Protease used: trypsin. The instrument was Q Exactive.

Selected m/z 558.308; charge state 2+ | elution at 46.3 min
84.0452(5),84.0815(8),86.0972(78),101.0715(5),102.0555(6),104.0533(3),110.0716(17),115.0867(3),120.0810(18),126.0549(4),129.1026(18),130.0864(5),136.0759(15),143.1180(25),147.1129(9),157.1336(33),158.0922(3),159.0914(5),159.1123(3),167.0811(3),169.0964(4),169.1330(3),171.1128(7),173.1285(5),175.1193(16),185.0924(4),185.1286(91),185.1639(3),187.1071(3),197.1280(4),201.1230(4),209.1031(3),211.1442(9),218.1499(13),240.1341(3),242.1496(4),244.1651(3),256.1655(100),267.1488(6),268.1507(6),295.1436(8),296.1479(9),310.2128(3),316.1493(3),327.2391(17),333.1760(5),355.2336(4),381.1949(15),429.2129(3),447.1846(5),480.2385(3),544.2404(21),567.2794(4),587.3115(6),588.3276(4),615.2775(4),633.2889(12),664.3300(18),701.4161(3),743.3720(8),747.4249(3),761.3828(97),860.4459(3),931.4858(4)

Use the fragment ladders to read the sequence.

The precursor is at m/z 558.308, its charge is 2+, and its neutral mass is 1114.601 Da.

From a start of water plus a proton (19.018), the y ions read from the C-terminal end:
y1 147.1129: +128.0951 = K
y2 218.1499: +71.0370 = A
y3 333.1760: +115.0261 = D
y5 567.2794: +234.1034 = a gap (could be A + Y, or F + S, or H + P, in either order)
y6 664.3300: +97.0506 = P
y7 761.3828: +97.0528 = P
y8 860.4459: +99.0631 = V
y9 931.4858: +71.0399 = A
Interval from the last y ion to the full peptide (MH+): 184.12 = a gap (could be A + L/I, in either order)

b ladder as read from the N-terminus, with a proton (1.007) as the base:
b2 185.1286: +184.1213 = a gap (could be A + L/I, in either order)
b3 256.1655: +71.0369 = A
b4 355.2336: +99.0681 = V

So far the sequence reads [184.1213 Da]AVPP[234.1034 Da]DAK, with masses in place of the unread parts.

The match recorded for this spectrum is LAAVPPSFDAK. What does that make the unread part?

LA weighs 184.121, for the gap of 184.1213.
SF weighs 234.100, for the gap of 234.1034.
Total: 1114.602 Da calculated, 1114.601 Da from the precursor.

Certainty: firm
Peak assignments: 256.1655 b3, 761.3828 y7, 185.1286 b2, 86.0972 immonium L/I, 157.1336 a2, 143.1180 int AV-CO, 544.2404 int PPSFD, 120.0810 immonium F, 664.3300 y6, 129.1026 y1-H2O, 327.2391 a4, 381.1949 y7++, 218.1499 y2, 147.1129 y1, 84.0815 immonium K-NH3, 743.3720 y7-H2O, 171.1128 int AV, 447.1846 int PSFD, 333.1760 y3, 130.0864 y1-NH3, 615.2775 int PPSFDA, 567.2794 y5, 355.2336 b4, 242.1496 int AAV, 931.4858 y9, 201.1230 y2-NH3, 197.1280 int VP, 185.0924 int PS, 860.4459 y8, 167.0811 int PS-H2O, 429.2129 int PPSF, 169.1330 int VP-CO, 316.1493 y3-NH3